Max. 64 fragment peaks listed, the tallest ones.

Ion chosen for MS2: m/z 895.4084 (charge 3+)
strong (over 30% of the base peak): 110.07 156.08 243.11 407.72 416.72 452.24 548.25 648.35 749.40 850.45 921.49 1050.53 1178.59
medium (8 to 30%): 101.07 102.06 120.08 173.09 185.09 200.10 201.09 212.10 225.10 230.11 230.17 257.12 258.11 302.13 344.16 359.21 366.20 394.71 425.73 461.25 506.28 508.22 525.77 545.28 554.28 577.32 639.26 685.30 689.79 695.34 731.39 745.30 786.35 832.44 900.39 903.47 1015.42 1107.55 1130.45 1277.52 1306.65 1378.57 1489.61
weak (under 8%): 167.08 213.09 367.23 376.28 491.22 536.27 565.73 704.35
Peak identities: 156.08 -> y1 +H | 243.11 -> y2 +S | 344.16 -> y3 +T | 491.22 -> y4 +F | 548.25 -> y5 +G | 685.30 -> y6 +H | 786.35 -> y7 +T | 900.39 -> y8 +N | 1015.42 -> y9 +D | 508.22 -> y9²⁺ | 1130.45 -> y10 +D | 565.73 -> y10²⁺ | 1277.52 -> y11 +F | 639.26 -> y11²⁺ | 1378.57 -> y12 +T | 689.79 -> y12²⁺ | 359.21 -> b1 +[+229.1629]-E | 506.28 -> b2 +F | 577.32 -> b3 +A | 648.35 -> b4 +A | 749.40 -> b5 +T | 850.45 -> b6 +T | 921.49 -> b7 +A | 1050.53 -> b8 +E | 1107.55 -> b9 +G | 1178.59 -> b10 +A | 1306.65 -> b11 +Q | 225.10 -> y2-H2O | 1489.61 -> y13-NH3 | 745.30 -> y13-NH3²⁺ | 731.39 -> b5-H2O | 832.44 -> b6-H2O | 903.47 -> b7-H2O | 173.09 -> internal AT | 200.10 -> internal AQ | 201.09 -> internal AE | 212.10 -> internal QT-H2O | 230.11 -> internal QT | 257.12 -> internal GAQ | 258.11 -> internal AEG | 302.13 -> internal TAE | 101.07 -> imm Q | 102.06 -> imm E | 110.07 -> imm H | 120.08 -> imm F | 230.17 -> whole tag
Putative peptide: [+229.1629]-EFAATTAEGAQTFDDNTHGFTSH
How sure: near certain, 99%
Elemental formula: C113[13C]4H167N30[15N]O42 | Mass error: +1.6 ppm | Intensity explained: 73% | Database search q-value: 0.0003 | Precursor neutral mass: 2683.203 Da | Residues the ladder does not order: none

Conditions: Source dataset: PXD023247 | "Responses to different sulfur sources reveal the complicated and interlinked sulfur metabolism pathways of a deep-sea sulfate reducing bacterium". Sampled organism(s): Oceanidesulfovibrio marinus. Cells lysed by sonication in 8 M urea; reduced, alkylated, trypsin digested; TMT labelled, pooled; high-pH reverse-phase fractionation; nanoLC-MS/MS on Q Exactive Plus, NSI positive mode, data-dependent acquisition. Sample conditions: run type: fraction series; strain: CS1; material: cells. The peptides result from digestion with trypsin. Instrument: Q Exactive Plus, HCD.